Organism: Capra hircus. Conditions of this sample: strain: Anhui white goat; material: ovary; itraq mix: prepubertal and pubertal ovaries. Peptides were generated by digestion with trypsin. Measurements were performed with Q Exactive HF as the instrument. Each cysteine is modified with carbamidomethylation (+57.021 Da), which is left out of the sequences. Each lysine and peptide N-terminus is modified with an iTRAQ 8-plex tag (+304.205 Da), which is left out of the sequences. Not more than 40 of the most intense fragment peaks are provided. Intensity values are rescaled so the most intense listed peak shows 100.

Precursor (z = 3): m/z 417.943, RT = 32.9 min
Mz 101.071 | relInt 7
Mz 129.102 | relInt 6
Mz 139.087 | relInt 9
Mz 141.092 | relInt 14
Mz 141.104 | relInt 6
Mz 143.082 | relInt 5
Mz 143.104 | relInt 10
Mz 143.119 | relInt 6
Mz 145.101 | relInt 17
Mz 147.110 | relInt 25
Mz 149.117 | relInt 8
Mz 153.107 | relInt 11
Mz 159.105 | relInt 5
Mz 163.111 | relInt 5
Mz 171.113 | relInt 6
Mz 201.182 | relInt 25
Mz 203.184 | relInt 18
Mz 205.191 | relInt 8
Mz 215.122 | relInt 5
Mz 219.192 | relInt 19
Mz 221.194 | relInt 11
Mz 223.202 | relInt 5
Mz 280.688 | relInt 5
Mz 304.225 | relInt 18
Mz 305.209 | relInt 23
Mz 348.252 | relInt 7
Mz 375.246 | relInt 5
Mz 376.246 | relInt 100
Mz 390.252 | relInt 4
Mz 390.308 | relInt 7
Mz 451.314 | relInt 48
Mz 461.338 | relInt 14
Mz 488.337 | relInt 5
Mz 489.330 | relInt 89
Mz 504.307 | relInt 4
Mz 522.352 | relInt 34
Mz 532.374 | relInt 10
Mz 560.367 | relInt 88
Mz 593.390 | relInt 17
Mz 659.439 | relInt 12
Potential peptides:
* ALAVAAK (99%)
Formula: C43[13C]14H102N14[15N]2O14
Monoisotopic mass: 1250.8172 Da
Bond coverage: 6 of 6
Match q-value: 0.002
Taxon: Capra hircus
Neutral mass: 1250.807 Da
Labelled peaks: 143.082 AA internal, 143.119 AV-CO internal, 171.113 AV internal, 305.209 cleaved tag, 348.252 a1, 376.246 b1, 451.314 y1, 461.338 a2, 489.330 b2, 522.352 y2, 532.374 a3, 560.367 b3, 593.390 y3, 659.439 b4